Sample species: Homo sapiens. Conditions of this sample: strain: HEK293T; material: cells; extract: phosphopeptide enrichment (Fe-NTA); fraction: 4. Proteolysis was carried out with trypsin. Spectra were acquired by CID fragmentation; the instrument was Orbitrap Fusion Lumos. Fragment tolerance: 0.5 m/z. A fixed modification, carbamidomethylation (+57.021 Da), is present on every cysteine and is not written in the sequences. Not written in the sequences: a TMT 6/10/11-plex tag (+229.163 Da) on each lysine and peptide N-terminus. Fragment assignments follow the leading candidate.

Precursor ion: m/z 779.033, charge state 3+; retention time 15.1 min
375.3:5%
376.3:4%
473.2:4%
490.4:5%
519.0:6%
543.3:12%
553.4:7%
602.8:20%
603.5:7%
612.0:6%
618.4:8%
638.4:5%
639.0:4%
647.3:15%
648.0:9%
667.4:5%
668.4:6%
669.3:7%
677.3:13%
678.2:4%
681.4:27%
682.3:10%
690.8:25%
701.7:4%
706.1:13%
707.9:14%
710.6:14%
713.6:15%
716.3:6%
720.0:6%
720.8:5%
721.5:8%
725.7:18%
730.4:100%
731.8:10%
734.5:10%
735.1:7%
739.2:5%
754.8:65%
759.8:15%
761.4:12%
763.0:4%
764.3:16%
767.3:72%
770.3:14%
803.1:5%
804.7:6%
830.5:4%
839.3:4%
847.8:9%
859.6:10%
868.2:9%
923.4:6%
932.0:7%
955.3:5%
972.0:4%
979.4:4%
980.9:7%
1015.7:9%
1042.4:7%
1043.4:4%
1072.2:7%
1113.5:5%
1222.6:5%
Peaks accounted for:
mz,ion
375.3,y3
543.3,y5
602.8,b11-H2O²⁺
647.3,b12²⁺
669.3,y7-H3PO4
677.3,b5
678.2,b5 iso1
690.8,b13²⁺
734.5,b14²⁺
764.3,b6
767.3,y7
770.3,y8-H3PO4
847.8,b17-H3PO4²⁺
868.2,y8
932.0,b19-H3PO4²⁺
955.3,y9
979.4,b8
980.9,b19²⁺
1042.4,y10
1043.4,y10 iso1
1113.5,y11
1222.6,b11
Putative peptide: SSSSVSSQGSVASSTGS(+79.97)PASIR - 98%
Modified residues: phosphorylation on S17
Monoisotopic mass: 2334.0903 Da
Intensity explained: 36%
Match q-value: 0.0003
Protein match: Protein FAM83D (FAM83D, Q9H4H8)
Order taken from the database: S1-V5, S7-Q8, G9-V11, G16-S17, P18-A19, S20-R22